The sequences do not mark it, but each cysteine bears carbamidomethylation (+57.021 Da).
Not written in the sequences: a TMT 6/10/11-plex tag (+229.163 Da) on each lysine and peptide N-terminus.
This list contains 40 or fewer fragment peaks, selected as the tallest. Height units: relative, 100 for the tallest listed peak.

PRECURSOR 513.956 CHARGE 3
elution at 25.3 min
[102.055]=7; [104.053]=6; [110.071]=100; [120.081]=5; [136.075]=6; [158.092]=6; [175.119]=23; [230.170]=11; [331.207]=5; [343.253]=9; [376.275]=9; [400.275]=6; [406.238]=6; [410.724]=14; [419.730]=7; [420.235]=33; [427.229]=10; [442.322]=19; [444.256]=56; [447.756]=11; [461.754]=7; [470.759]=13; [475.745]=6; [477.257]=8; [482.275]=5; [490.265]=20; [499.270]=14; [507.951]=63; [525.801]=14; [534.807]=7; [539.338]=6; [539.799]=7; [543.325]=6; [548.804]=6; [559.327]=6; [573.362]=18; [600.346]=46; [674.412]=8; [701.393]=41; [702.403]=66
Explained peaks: y1 (175.12) | y4 (444.26) | y5 (543.33) | y6 (600.35) | y7 (701.39) | y8++ (419.73) | b1 (343.25) | b2 (442.32) | b3 (573.36) | b4 (702.40) | b5++ (420.24) | b6++ (470.76) | b7++ (499.27) | b8++ (548.80) | y1-NH3 (158.09) | y4-NH3 (427.23) | y8-H2O++ (410.72) | b6-H2O++ (461.75) | b7-H2O++ (490.27) | b8-H2O++ (539.80) | a4 (674.41) | precursor-H2O+++ (507.95) | immonium E (102.06) | immonium M (104.05) | immonium H (110.07) | cleaved tag (230.17)
Possible sequences:
* LVMEHTGVPTAR (99%)
PTMs: only the fixed ones; Cleavages seen: 9 of 11; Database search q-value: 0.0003; Source protein: Phosphoribosylamine--glycine ligase (purD, A0ABX6NHR4); Observed mass: 1538.846 Da

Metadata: The origin of the sample is Oceanidesulfovibrio marinus. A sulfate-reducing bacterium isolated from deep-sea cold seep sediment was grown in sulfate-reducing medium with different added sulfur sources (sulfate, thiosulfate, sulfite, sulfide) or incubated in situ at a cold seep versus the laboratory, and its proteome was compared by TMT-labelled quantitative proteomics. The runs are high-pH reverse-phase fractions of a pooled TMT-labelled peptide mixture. Recorded for this sample: run type: fraction series; strain: CS1; material: cells. Cleaved with trypsin. Recorded with HCD fragmentation (instrument: Q Exactive Plus).